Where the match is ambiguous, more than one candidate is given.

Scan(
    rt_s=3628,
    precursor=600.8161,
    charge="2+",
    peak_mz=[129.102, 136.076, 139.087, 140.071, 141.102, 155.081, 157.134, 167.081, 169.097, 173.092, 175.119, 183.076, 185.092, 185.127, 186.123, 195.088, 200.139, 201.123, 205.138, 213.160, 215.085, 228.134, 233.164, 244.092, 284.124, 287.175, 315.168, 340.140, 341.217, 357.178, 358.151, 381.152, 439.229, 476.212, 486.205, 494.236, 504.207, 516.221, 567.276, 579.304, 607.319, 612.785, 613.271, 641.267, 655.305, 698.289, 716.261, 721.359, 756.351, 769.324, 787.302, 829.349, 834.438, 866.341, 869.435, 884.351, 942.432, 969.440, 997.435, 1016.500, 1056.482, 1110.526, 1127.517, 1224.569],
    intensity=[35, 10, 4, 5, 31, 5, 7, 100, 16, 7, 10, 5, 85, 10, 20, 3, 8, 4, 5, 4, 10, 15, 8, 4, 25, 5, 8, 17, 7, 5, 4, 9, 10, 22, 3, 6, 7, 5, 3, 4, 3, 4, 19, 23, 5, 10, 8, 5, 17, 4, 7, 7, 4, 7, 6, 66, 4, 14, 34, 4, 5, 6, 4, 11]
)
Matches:
1. IAFITTDTYR [90%]
Modifications: none
Calculated monoisotopic mass: 1199.6186 Da
Mass error: -0.8 ppm
Matched intensity: 10%
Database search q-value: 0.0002
Species: Priestia megaterium
Marked peaks:
y1: 175.119
y3: 439.229
y5: 655.305
y6: 756.351
y7: 869.435
y8: 1016.500
b2: 185.127
a2: 157.134
Imm-Y: 136.076

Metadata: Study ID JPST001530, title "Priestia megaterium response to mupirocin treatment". The sample derives from Priestia megaterium NBRC 15308 = ATCC 14581. Experimental condition: strain: NBRC 15308 (ATCC 14581). Protease for the digest: trypsin. Instrument: Q Exactive.